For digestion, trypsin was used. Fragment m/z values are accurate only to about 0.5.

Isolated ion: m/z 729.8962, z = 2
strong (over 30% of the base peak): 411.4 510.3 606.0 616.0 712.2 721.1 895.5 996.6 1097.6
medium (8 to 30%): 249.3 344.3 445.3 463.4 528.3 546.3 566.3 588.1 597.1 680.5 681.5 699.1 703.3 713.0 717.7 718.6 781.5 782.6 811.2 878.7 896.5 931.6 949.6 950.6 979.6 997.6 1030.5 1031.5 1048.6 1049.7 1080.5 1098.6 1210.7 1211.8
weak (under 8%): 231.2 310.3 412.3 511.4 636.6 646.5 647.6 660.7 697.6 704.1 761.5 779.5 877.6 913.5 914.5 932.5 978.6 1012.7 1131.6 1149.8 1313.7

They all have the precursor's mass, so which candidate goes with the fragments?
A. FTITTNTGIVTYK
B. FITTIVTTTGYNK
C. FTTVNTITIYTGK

Selected: A, FTITTNTGIVTYK.

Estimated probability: 99%
Labelled peaks:
mz,ion
231.2,b(2)-H2O
249.3,b(2)
310.3,y(2)
344.3,b(3)-H2O
411.4,y(3)
412.3,y(3) 13C
445.3,b(4)-H2O
463.4,b(4)
510.3,y(4)
511.4,y(4) 13C
546.3,b(5)-H2O
606.0,y(11)^2
680.5,y(6)
681.5,y(6) 13C
721.1,precursor-H2O^2
761.5,b(7)-H2O
779.5,b(7)
781.5,y(7)
782.6,y(7) 13C
877.6,y(8)-H2O
895.5,y(8)
896.5,y(8) 13C
931.6,b(9)-H2O
949.6,b(9)
950.6,b(9) 13C
978.6,y(9)-H2O
979.6,y(9)-NH3
996.6,y(9)
997.6,y(9) 13C
1031.5,b(10)-NH3
1048.6,b(10)
1049.7,b(10) 13C
1080.5,y(10)-NH3
1097.6,y(10)
1098.6,y(10) 13C
1131.6,b(11)-H2O
1149.8,b(11)
1210.7,y(11)
1211.8,y(11) 13C